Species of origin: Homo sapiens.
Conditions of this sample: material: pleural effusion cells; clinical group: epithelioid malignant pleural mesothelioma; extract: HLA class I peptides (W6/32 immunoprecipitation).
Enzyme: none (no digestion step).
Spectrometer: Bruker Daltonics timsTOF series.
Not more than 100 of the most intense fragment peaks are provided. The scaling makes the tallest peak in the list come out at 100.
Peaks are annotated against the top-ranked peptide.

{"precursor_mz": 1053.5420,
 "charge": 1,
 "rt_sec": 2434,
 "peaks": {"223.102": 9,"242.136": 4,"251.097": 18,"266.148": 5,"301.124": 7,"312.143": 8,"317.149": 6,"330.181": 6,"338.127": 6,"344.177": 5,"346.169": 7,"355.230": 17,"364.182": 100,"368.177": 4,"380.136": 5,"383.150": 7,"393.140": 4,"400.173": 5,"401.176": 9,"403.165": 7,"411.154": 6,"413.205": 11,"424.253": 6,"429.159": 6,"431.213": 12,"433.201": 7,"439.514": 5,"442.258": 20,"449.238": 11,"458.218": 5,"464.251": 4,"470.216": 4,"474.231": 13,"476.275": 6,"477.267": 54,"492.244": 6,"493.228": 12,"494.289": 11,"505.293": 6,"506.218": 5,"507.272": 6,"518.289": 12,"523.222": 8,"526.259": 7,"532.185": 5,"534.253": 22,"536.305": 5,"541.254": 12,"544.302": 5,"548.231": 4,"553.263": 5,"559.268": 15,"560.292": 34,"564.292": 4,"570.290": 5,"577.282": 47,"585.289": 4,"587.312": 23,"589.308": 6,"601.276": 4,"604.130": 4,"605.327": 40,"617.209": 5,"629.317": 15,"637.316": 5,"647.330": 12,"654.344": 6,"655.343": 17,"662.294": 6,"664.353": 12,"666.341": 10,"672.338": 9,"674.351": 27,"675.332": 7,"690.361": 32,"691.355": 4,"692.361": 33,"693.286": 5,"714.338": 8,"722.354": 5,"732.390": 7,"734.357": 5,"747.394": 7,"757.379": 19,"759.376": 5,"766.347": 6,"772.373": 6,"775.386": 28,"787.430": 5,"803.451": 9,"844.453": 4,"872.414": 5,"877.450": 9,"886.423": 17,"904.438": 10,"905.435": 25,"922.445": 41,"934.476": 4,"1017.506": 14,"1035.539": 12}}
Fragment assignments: 223.102 [a2] | 251.097 [b2] | 317.149 [int QST] | 344.177 [y3-H2O] | 355.230 [int LLQ] | 364.182 [b3] | 431.213 [y4-H2O] | 442.258 [int LLQS] | 477.267 [b4] | 518.289 [int YLLQ] | 559.268 [y5-H2O] | 577.282 [y5] | 587.312 [b5-H2O] | 605.327 [b5] | 664.353 [a6] | 672.338 [y6-H2O] | 674.351 [b6-H2O] | 675.332 [b6-NH3] | 690.361 [y6] | 691.355 [y6 iso1] | 692.361 [b6] | 775.386 [b7-H2O] | 803.451 [y7] | 904.438 [b8-H2O] | 905.435 [b8-NH3] | 922.445 [b8] | 1035.539 [precursor-H2O]
Shortlist:
1. SYLLQSTEL (secure)
Modifications: none
Share of listed intensity explained: 53%
Bonds covered: 6 of 8
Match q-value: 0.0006
Species: Homo sapiens
Precursor neutral mass: 1052.535 Da
Residues whose order the peaks leave open: S1-Y2, T7-E8